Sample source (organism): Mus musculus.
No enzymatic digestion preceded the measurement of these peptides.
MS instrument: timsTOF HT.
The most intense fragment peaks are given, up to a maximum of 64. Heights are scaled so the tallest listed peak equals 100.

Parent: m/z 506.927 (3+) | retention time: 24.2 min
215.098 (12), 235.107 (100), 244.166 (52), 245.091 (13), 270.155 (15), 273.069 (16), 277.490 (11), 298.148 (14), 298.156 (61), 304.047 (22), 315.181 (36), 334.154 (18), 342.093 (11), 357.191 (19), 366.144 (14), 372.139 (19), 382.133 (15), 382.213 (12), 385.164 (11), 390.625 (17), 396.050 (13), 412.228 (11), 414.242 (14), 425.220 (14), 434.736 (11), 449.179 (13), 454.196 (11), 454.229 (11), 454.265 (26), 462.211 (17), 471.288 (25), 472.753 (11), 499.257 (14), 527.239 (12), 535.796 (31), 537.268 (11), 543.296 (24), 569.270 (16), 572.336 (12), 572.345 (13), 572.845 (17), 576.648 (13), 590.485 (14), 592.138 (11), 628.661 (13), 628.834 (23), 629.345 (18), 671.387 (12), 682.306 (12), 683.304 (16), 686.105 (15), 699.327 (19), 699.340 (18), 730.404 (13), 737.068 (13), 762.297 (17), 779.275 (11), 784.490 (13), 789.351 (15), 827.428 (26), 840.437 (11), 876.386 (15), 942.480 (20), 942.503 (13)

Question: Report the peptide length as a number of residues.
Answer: Number of residues: 13.

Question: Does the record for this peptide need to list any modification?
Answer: The answer is no.

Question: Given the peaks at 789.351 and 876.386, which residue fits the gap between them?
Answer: The observed gap, 87.035, agrees with the residue mass of serine (S), 87.032.

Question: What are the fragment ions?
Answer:
244.166 y2
471.288 y4
572.336 y5
730.404 y7
942.480 y9
535.796 y10^2+
628.834 y11^2+
449.179 b3
789.351 b6
876.386 b7
454.265 y4-NH3
357.191 y7-NH3^2+
827.428 y8-H2O
245.091 b2-H2O
235.107 a2
412.228 int. WKP

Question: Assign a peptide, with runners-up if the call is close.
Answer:
  DFWKPDSATQVKP (prob. 99%)

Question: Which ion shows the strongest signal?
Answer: The peak at m/z 235.107 is the ion a2, which here means the first 2 residues (DF), charge 1+, minus CO.

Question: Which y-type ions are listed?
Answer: y2, y4, y5, y7, y9, y10 and y11.

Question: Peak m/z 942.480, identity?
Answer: The ion y9 accounts for m/z 942.480: the last 9 residues (PDSATQVKP), charge 1+.

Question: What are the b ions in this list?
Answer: b3, b6 and b7.